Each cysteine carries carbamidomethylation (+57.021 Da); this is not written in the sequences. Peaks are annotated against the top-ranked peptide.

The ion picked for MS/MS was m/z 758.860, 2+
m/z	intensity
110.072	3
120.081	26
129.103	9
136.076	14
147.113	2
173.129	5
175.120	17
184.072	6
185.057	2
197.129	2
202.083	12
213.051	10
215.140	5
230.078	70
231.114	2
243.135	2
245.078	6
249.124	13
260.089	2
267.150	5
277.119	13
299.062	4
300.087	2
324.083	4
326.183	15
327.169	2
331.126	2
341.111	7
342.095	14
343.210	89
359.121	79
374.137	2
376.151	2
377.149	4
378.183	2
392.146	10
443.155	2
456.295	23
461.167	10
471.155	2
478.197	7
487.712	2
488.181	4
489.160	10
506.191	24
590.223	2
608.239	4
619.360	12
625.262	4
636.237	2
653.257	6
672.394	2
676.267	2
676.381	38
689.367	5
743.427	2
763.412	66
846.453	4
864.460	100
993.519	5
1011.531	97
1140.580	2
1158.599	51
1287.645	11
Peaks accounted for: 175.120 -> y1 +R, 343.210 -> y3 +PA, 456.295 -> y4 +I, 619.360 -> y5 +Y, 676.381 -> y6 +G, 763.412 -> y7 +S, 864.460 -> y8 +T, 1011.531 -> y9 +F, 1158.599 -> y10 +F, 1287.645 -> y11 +E, 230.078 -> b2 +ND, 359.121 -> b3 +E, 506.191 -> b4 +F, 653.257 -> b5 +F, 326.183 -> y3-NH3, 846.453 -> y8-H2O, 993.519 -> y9-H2O, 1140.580 -> y10-H2O, 213.051 -> b2-NH3, 341.111 -> b3-H2O, 342.095 -> b3-NH3, 488.181 -> b4-H2O, 489.160 -> b4-NH3, 636.237 -> b5-NH3, 202.083 -> a2, 331.126 -> a3, 478.197 -> a4, 625.262 -> a5, 231.114 -> int. FT-H2O, 245.078 -> int. DE, 249.124 -> int. FT, 277.119 -> int. EF, 374.137 -> int. DEF-H2O, 392.146 -> int. DEF, 120.081 -> immonium F, 136.076 -> immonium Y
Rank 1: NDEFFTSGYIPAR
ID confidence: 99%
PTMs: none; Theoretical neutral mass: 1515.6994 Da; Share of listed intensity explained: 90%; Backbone bonds with an ion: 10 of 12; Species: Homo sapiens; Residues the ladder does not order: N1-D2, P11-A12

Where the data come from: Sample from Homo sapiens. Method used for fragmentation: HCD.